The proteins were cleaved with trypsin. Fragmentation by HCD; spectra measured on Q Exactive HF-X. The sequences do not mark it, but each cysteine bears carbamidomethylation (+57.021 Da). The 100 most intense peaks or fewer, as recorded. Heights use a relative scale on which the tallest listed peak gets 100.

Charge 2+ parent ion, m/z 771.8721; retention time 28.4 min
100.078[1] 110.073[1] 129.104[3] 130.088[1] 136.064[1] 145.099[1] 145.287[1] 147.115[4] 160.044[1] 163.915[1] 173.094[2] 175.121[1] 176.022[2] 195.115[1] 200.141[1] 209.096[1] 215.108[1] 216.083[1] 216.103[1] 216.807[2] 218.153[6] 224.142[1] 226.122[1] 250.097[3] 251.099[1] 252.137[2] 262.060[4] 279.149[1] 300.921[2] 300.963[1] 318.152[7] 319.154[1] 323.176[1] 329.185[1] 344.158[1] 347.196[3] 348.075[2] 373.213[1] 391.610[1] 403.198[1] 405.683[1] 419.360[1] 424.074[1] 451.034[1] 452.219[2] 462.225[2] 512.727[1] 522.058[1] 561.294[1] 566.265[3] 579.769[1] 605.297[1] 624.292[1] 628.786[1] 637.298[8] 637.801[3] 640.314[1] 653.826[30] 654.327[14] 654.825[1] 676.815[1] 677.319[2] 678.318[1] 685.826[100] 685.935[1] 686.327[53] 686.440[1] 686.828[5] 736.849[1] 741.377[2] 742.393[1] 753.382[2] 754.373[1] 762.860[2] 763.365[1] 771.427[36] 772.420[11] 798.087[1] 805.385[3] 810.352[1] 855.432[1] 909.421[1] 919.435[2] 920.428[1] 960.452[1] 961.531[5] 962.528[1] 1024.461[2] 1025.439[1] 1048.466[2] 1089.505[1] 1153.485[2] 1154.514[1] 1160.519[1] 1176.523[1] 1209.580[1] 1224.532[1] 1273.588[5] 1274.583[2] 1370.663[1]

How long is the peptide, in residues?
The peptide has 14 residues.

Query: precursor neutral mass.
It is 1541.730 Da, since (m/z − 1.00728) × 2 gives that value.

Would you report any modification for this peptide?
Yes - oxidation on M9.

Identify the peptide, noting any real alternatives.
  ATPPQENPM[+15.9949]VDEAK [99%]

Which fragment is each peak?
685.826 (y12++) | 686.327 (y12++ M+1) | 653.826 (y12-CH4SO++) | 654.327 (y12-CH4SO++ M+1) | 637.298 (y11++) | 218.153 (y2+) | 686.828 (y12++ M+2) | 1273.588 (y11+) | 147.115 (y1+) | 805.385 (y7+) | 129.104 (y1-H2O+) | 637.801 (y11++ M+1) | 347.196 (y3+) | 566.265 (int(PPQEN)) | 762.860 (p-H2O++) | 919.435 (y8+) | 452.219 (int(PPQE)) | 1274.583 (y11+ M+1) | 677.319 (y12-H2O++ M+1) | 252.137 (b3-H2O+) | 1048.466 (y9+) | 462.225 (y4+) | 173.094 (b2+) | 605.297 (y11-CH4SO++) | 130.088 (y1-NH3+) | 145.099 (a2+) | 676.815 (y12-H2O++) | 323.176 (int(PPQ)) | 763.365 (p-H2O++ M+1) | 329.185 (y3-H2O+) | 654.825 (y12-CH4SO++ M+2) | 1176.523 (y10+) | 226.122 (int(PQ)) | 579.769 (y10-H2O++) | 561.294 (y5+) | 855.432 (y8-CH4SO+) | 195.115 (int(PP)) | 628.786 (y11-NH3++) | 403.198 (y7++) | 200.141 (y2-H2O+)

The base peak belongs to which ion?
m/z 685.826 is identified as y12++, representing the last 12 residues (PPQENPMVDEAK), charge 2+.

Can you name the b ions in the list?
b2.

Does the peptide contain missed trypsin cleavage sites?
No missed cleavages.

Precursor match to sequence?
+17.1 ppm, based on a calculated m/z of 771.8589.